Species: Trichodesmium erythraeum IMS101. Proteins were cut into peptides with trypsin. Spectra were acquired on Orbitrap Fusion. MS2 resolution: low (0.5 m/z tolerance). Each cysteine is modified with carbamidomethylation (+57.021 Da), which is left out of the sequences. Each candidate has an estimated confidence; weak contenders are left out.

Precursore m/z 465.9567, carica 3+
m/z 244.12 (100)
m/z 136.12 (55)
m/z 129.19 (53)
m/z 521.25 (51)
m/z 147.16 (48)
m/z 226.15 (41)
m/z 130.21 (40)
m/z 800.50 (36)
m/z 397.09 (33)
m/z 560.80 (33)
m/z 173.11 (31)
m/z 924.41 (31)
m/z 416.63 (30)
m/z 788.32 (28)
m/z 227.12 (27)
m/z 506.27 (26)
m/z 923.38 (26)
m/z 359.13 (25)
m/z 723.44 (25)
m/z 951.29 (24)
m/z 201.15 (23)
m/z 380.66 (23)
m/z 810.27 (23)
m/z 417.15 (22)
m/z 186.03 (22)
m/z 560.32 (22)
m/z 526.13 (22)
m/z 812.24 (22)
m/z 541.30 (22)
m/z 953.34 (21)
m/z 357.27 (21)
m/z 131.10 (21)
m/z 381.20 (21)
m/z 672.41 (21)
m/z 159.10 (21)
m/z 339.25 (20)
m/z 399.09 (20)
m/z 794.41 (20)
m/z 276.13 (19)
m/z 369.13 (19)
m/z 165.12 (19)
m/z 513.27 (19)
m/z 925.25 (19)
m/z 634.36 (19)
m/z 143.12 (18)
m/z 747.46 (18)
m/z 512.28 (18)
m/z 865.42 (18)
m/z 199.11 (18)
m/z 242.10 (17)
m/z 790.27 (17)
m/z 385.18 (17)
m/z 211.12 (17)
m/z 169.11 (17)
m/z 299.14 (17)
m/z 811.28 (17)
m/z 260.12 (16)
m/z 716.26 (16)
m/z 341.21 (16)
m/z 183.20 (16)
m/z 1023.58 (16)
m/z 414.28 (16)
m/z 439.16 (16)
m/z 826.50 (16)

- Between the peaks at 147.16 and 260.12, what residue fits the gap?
  The spacing of 112.96 matches leucine or isoleucine (L/I), whose residue mass is 113.08.

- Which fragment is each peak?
  y1-H2O+: 129.19
y1+: 147.16
b2+: 159.10
y2-H2O+ or b5++: 242.10
a3+: 244.12
y2+: 260.12
b4-NH3+: 369.13
y9++: 506.27
b10++: 512.28
y6+: 672.41
y7+: 800.50
b9+: 924.41
b9+ 13C: 925.25
b10+: 1023.58

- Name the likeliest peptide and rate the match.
  TGINPLKAEVIIK
Confidence: 0.99

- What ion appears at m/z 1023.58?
  It is b10+ at m/z 1023.58: the first 10 residues (TGINPLKAEV), charge 1+.